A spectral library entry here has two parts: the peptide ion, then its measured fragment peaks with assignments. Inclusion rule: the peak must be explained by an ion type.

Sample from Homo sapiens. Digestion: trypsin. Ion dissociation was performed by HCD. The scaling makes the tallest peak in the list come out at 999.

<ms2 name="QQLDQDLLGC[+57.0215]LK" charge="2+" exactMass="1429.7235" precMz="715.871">
<masses>1174.6152 1061.5282 946.5005 929.4833 818.4437 711.2964 706.8643 703.4161 590.3339 477.2492 468.2082 420.2291 353.1823 260.1966 257.1247 240.0979 239.1136 227.1755 171.1126 147.1129 143.1180 129.1025 101.0714</masses>
<heights>451 552 277 221 432 258 999 330 445 767 181 173 226 185 329 647 275 182 271 397 292 235 274</heights>
<annotation>"y10" "y9" "y8" "y8-NH3" "y7" "b6-NH3" "precursor-H2O^2+" "y6" "y5" "y4" "b4-NH3" "y3" "b3-NH3" "y2" "b2" "b2-NH3" "b2-H2O" "internal-LL" "internal-LG" "y1" "internal-LG-CO" "y1-H2O" "a1"</annotation>
</ms2>
Match confidence: firm